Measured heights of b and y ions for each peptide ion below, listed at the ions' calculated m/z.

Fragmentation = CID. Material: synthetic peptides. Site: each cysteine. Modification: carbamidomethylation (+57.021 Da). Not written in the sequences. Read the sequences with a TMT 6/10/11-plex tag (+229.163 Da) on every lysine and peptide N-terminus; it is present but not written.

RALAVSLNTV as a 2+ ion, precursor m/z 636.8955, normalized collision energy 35
219.134 30 y2
333.177 10 y3
370.753 60 b5^2+
386.271 30 b1
414.269 90 b6^2+
457.308 50 b2
470.811 160 b7^2+
527.832 999 b8^2+
533.293 10 y5
570.393 90 b3
578.356 649 b9^2+
641.430 30 b4
740.498 210 b5
816.483 30 y8
827.530 90 b6
940.614 180 b7
1054.657 130 b8

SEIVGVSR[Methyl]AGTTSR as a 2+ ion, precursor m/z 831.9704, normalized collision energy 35
317.202 60 b1
363.199 10 y3
381.714 10 y7^2+
425.230 10 y8^2+
446.245 240 b2
464.246 30 y4
474.765 10 y9^2+
503.275 40 y10^2+
521.268 60 y5
536.322 20 b8^2+
552.810 20 y11^2+
559.329 220 b3
571.840 30 b9^2+
592.305 150 y6
600.351 80 b10^2+
609.352 380 y12^2+
650.875 40 b11^2+
658.397 230 b4
673.873 40 y13^2+
701.399 90 b12^2+
715.419 150 b5
744.915 300 b13^2+
762.422 30 y7
814.487 999 b6
849.454 70 y8
901.519 70 b7
948.522 30 y9
1005.544 40 y10
1071.636 70 b8
1104.612 40 y11
1142.673 30 b9
1199.695 30 b10
1217.696 90 y12
1300.742 20 b11
1401.790 20 b12
1488.822 120 b13

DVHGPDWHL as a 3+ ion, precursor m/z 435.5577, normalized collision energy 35
132.102 11 y1
269.161 69 y2
291.166 562 b3^2+
319.677 310 b4^2+
334.164 126 y5^2+
345.197 827 b1
362.674 184 y6^2+
368.203 23 b5^2+
425.716 999 b6^2+
444.266 333 b2
455.240 379 y3
480.738 539 y8^2+
518.756 69 b7^2+
570.267 69 y4
581.324 241 b3
587.286 276 b8^2+
638.346 57 b4
667.320 161 y5
724.341 413 y6
850.426 11 b6

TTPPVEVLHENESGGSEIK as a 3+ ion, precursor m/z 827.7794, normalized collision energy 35
331.218 150 b1
376.276 999 y1
381.732 30 y5^2+
432.266 140 b2
453.758 20 y7^2+
489.360 320 y2
518.280 80 y8^2+
529.318 260 b3
575.301 90 y9^2+
602.350 529 b9^2+
618.402 180 y3
626.371 420 b4
639.822 40 y10^2+
666.872 659 b10^2+
705.434 160 y4
708.352 709 y11^2+
723.893 380 b11^2+
725.440 230 b5
762.456 340 y5
764.894 160 y12^2+
788.414 929 b12^2+
814.428 240 y13^2+
819.477 629 y6
854.482 589 b6
860.441 230 b14^2+
878.949 10 y14^2+
888.952 120 b15^2+
906.509 569 y7
928.484 20 y15^2+
932.468 140 b16^2+
953.551 360 b7
977.010 70 y16^2+
996.989 210 b17^2+
1025.536 180 y17^2+
1035.552 150 y8
1053.531 380 b18^2+
1066.635 739 b8
1076.060 50 y18^2+
1149.595 350 y9
1203.693 60 b9
1278.637 290 y10
1332.736 10 b10
1415.696 110 y11
1446.779 10 b11
1528.781 30 y12
1756.891 10 y14

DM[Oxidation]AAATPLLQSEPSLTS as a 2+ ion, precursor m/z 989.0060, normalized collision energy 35
345.197 120 b1
492.233 30 b2
504.266 559 y5
563.270 40 b3
633.309 70 y6
634.307 90 b4
705.344 250 b5
720.341 140 y7
806.392 739 b6
848.400 280 y8
903.444 40 b7
961.484 360 y9
1016.528 200 b8
1074.568 20 y10
1129.612 410 b9
1171.620 549 y11
1257.671 270 b10
1272.668 180 y12
1343.705 70 y13
1344.703 150 b11
1414.742 30 y14
1473.746 999 b12
1632.815 40 y16
1657.830 20 b14

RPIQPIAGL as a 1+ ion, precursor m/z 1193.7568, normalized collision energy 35
386.271 666 b1
470.297 433 y5
483.324 67 b2
596.408 533 b3
598.356 133 y6
724.467 833 b4
808.493 766 y8
821.519 67 b5
934.604 333 b6
1005.641 599 b7
1062.662 999 b8

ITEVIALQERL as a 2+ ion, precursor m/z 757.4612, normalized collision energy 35
288.203 40 y2
343.254 190 b1
417.246 20 y3
444.302 70 b2
535.814 60 y9^2+
545.304 80 y4
573.345 220 b3
586.338 140 y10^2+
658.388 70 y5
672.413 250 b4
691.914 999 b10^2+
729.425 170 y6
785.497 210 b5
842.509 190 y7
856.534 280 b6
941.578 200 y8
969.618 150 b7
1070.620 100 y9
1097.677 50 b8
1171.668 490 y10
1226.719 60 b9

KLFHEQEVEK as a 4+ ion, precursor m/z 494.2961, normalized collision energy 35
302.697 40 y3^2+
328.885 20 b4^3+
350.760 20 b2^2+
371.899 60 b5^3+
376.276 170 y1
414.585 490 b6^3+
424.294 80 b3^2+
457.599 999 b7^3+
492.823 10 b4^2+
505.318 430 y2
533.636 150 b9^3+
557.345 290 b5^2+
604.387 180 y3
621.374 110 b6^2+
685.895 140 b7^2+
733.429 90 y4
735.429 30 b8^2+

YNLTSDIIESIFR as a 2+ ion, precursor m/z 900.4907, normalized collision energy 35
322.187 20 y2
393.234 150 b1
435.271 20 y3
507.276 260 b2
522.303 430 y4
620.361 200 b3
651.346 80 y5
704.378 10 y12^2+
721.408 150 b4
764.430 110 y6
808.440 70 b5
877.514 959 y7
923.467 999 b6
992.541 100 y8
1036.551 370 b7
1079.573 240 y9
1149.635 230 b8
1180.621 430 y10
1278.678 400 b9
1293.705 190 y11
1365.710 100 b10
1407.748 390 y12
1478.794 30 b11
1625.862 100 b12

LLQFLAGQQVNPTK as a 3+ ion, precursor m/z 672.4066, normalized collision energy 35
287.692 139 y3^2+
343.254 125 b1
344.713 194 y4^2+
376.276 444 y1
394.247 97 y5^2+
456.338 166 b2
458.277 361 y6^2+
477.323 125 y2
522.306 55 y7^2+
550.817 319 y8^2+
574.376 999 y3
584.397 111 b3
586.335 111 y9^2+
642.877 277 y10^2+
688.419 957 y4
716.411 28 y11^2+
731.465 111 b4
780.441 14 y12^2+
787.488 263 y5
836.983 55 y13^2+
844.549 263 b5
915.586 333 b6
972.608 83 b7
1043.605 28 y7
1100.667 194 b8
1228.725 42 b9
1327.794 69 b10
1441.836 28 b11

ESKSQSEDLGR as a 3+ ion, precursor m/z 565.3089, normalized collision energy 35
175.119 30 y1
230.629 20 y4^2+
345.224 310 y3
359.213 20 b1
402.255 20 b3^2+
446.245 20 b2
460.251 40 y4
509.800 60 b5^2+
553.316 80 b6^2+
617.838 80 b7^2+
624.841 60 y9^2+
668.357 60 y10^2+
675.351 999 b8^2+
676.326 130 y6
731.893 60 b9^2+
760.404 100 b10^2+
1018.593 20 b5